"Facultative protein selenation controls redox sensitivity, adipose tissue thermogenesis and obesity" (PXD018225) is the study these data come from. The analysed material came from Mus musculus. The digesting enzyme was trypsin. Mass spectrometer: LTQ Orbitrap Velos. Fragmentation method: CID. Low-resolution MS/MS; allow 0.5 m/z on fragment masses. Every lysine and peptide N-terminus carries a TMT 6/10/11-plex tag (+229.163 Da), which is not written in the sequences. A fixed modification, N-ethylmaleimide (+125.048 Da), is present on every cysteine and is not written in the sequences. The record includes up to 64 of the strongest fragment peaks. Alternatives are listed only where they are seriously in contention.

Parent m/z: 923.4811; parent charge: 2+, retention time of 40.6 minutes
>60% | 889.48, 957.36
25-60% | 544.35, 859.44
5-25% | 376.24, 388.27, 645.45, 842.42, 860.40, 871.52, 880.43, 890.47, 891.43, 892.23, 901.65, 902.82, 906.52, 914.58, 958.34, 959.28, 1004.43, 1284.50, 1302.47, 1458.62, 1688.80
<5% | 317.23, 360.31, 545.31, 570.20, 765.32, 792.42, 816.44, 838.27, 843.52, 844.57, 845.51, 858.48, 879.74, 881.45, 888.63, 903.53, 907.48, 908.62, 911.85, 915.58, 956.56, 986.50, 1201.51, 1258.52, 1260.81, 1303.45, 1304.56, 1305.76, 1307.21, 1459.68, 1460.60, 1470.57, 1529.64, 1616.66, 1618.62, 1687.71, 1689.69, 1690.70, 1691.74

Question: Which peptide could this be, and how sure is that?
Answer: SAPCEDPFTPAK [0.99]

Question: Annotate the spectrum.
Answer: 957.36: b6; 889.48: y6; 544.35: y3; 1458.62: y10; 958.34: b6 isotope; 890.47: y6 isotope; 842.42: b5; 1302.47: b9; 1284.50: b9-H2O; 376.24: y1; 388.27: b2; 645.45: y4; 1004.43: y7; 871.52: y6-H2O; 914.58: p-H2O^2; 1459.68: y10 isotope; 1201.51: b8; 317.23: b1; 1529.64: y11; 765.32: y11^2; 843.52: b5 isotope; 545.31: y3 isotope; 1303.45: b9 isotope; 1470.57: b11; 360.31: a2; 792.42: y5; 986.50: y7-H2O

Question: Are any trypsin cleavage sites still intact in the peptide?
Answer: There are none.

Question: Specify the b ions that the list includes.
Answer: b1, b2, b5, b6, b8, b9 and b11.